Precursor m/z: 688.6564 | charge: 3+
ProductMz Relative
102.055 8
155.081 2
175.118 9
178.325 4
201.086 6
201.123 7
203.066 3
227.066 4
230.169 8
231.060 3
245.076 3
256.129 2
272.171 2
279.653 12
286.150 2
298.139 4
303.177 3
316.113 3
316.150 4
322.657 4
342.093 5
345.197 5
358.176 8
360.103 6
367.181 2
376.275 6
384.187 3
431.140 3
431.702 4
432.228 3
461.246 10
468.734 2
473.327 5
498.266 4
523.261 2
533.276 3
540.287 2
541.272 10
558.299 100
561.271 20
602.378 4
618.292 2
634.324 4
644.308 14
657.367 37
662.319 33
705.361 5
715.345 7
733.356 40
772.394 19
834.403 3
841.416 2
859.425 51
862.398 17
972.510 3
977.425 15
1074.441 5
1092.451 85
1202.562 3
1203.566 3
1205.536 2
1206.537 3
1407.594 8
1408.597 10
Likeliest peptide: (+229.16)-DSETAEDDISDVPGTQR, probability 0.99
Mods: a TMT 6/10/11-plex tag on the N-terminus
Molecular formula: C80[13C]4H135N22[15N]O37
Error: -1.0 ppm
Explained intensity: 93%
Cleavages seen: 15 of 16
Neutral mass: 2062.947 Da
Order not fixed by the main ion series: G14-T15
Identified fragments: y1 at 175.118, y2 at 303.177, y4 at 461.246, y5 at 558.299, y5++ at 279.653, y6 at 657.367, y7 at 772.394, y8 at 859.425, y9 at 972.510, y11 at 1202.562, b1 at 345.197, b2 at 432.228, b3 at 561.271, b4 at 662.319, b5 at 733.356, b6 at 862.398, b7 at 977.425, b8 at 1092.451, b9 at 1205.536, b11 at 1407.594, y2-NH3 at 286.150, y5-H2O at 540.287, y5-NH3 at 541.272, y8-H2O at 841.416, b4-H2O at 644.308, b5-H2O at 715.345, b8-H2O at 1074.441, a3 at 533.276, a4 at 634.324, a5 at 705.361, a6 at 834.403, internal PG at 155.081, internal AE at 201.086, internal IS at 201.123, internal SD at 203.066, internal ED-H2O at 227.066, internal DD at 231.060, internal ED at 245.076, internal PGT at 256.129, internal DIS-H2O at 298.139, internal AED at 316.113, internal DIS at 316.150, internal EDD-H2O at 342.093, internal EDD at 360.103, internal PGTQ at 384.187, internal AEDD at 431.140, immonium E at 102.055, tag ion at 230.169, y11 13C at 1203.566, b9 13C at 1206.537, b11 13C at 1408.597

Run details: The material is from Mus musculus. Recorded for this sample: strain: C57BL/6J; material: quadriceps muscle; extract: TiO2 phosphopeptide enrichment (acetyl-lysine flow-through); sex: female; mixed groups: young, aged, aged + Corylin, pooled reference. Digestion of the proteins employed trypsin. The peptides were measured on Orbitrap Fusion Lumos.